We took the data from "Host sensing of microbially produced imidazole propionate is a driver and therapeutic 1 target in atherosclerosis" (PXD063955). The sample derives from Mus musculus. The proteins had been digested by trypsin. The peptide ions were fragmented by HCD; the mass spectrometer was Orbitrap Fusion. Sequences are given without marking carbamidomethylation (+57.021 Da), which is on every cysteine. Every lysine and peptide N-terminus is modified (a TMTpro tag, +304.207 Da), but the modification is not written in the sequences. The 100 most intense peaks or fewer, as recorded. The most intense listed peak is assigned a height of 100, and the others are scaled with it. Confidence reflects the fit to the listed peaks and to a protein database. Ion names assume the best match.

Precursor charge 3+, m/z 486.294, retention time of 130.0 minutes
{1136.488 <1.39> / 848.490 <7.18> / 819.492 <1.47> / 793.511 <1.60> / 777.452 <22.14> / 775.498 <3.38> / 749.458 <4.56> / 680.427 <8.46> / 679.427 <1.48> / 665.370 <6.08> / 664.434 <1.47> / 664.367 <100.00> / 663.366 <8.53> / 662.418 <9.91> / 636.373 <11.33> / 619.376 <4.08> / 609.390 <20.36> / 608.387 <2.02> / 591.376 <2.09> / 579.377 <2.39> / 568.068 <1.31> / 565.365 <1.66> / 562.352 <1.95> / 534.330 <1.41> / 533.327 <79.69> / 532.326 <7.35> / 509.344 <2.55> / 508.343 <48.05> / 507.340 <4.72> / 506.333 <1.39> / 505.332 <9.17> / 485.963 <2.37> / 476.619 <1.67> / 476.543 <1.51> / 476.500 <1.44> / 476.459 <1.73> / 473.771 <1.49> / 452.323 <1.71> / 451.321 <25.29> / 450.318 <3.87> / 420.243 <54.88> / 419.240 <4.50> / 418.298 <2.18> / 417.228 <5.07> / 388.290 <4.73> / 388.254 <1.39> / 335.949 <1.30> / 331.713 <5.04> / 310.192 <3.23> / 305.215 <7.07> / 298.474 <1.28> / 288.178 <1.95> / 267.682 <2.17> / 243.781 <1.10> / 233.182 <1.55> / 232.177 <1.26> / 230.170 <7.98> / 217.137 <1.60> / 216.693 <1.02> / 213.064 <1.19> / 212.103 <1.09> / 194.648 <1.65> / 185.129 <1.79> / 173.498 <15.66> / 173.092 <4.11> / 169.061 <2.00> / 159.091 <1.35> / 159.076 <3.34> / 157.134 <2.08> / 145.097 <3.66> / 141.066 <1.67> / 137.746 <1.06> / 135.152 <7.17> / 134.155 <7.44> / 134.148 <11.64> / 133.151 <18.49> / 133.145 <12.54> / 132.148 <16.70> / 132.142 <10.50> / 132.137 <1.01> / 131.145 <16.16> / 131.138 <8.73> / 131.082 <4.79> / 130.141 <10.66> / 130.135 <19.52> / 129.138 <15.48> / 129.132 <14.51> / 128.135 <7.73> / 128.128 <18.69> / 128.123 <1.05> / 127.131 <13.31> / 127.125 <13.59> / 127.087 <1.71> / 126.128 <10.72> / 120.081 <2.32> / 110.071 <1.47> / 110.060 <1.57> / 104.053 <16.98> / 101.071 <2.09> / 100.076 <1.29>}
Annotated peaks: 104.053: imm M, 126.128: reporter ion, 127.125: reporter ion, 127.131: reporter ion, 128.123: reporter ion, 128.128: reporter ion, 128.135: reporter ion, 129.132: reporter ion, 129.138: reporter ion, 130.135: reporter ion, 130.141: reporter ion, 131.082: int TG-CO, 131.138: reporter ion, 131.145: reporter ion, 132.137: reporter ion, 132.142: reporter ion, 132.148: reporter ion, 133.145: reporter ion, 133.151: reporter ion, 134.148: reporter ion, 134.155: reporter ion, 135.152: reporter ion, 141.066: int TG-H2O, 145.097: int AT-CO, 157.134: int LA-CO, 159.076: int TG, 173.092: int AT, 185.129: int LA, 305.215: tag ion, 331.713: y4-H2O++, 388.254: y5-H2O++, 420.243: b1, 451.321: y1, 452.323: y1 iso1, 505.332: a2, 506.333: a2 iso1, 508.343: y2, 509.344: y2 iso1, 533.327: b2, 534.330: b2 iso1, 591.376: y3-H2O, 609.390: y3, 636.373: a3, 662.418: y4-H2O, 664.367: b3, 665.370: b3 iso1, 680.427: y4, 749.458: a4, 775.498: y5-H2O, 777.452: b4, 793.511: y5, 848.490: b5
Match: DIMLATGK
Reliability: confident, 99%
Could also be: none close
Chemical formula: C52[13C]14H115N11[15N]4O18S
Share of listed intensity explained: 85%
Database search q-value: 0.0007